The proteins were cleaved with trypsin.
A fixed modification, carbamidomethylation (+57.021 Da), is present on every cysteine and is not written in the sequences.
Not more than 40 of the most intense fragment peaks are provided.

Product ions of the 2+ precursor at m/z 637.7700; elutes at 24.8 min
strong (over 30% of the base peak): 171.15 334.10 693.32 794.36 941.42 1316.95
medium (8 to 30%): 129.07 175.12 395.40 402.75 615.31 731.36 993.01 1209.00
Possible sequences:
  DAM[Oxidation]FTTSSENR [high, 90%]
Modifications: oxidation on M3; Error: +0.8 ppm; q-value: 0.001; Residues the ladder does not order: D1-M3, T6-N10
Interpreted peaks:
mz,ion
175.12,y1
334.10,b3
693.32,y6
794.36,y7